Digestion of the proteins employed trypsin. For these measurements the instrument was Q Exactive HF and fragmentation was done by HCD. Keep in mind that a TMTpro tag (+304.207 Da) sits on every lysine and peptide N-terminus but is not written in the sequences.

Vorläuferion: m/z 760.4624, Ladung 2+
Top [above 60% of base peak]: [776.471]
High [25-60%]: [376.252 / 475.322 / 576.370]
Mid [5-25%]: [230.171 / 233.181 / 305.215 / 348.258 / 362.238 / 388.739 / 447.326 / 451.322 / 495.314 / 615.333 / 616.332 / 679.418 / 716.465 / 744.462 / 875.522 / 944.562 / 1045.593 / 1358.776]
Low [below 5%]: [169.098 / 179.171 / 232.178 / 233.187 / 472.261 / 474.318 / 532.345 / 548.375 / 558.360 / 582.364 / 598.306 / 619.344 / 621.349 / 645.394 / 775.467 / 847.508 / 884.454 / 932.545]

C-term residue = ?
Lysine (K).

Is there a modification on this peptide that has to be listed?
The answer is no.

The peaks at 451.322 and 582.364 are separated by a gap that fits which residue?
Subtraction gives 131.042, which matches the residue mass of methionine (M) (131.040).

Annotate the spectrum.
m/z 451.322: y1
m/z 582.364: y2
m/z 679.418: y3
m/z 776.471: y4
m/z 388.739: y4++
m/z 847.508: y5
m/z 944.562: y6
m/z 376.252: b1
m/z 475.322: b2
m/z 576.370: b3
m/z 744.462: b5
m/z 558.360: b3-H2O
m/z 348.258: a1
m/z 447.326: a2
m/z 548.375: a3
m/z 716.465: a5
m/z 169.098: int PA
m/z 305.215: whole tag

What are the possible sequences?
1. AVTPAPPMK (fairly high)

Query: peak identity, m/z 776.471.
The ion y4 accounts for m/z 776.471: the last 4 residues (PPMK), charge 1+.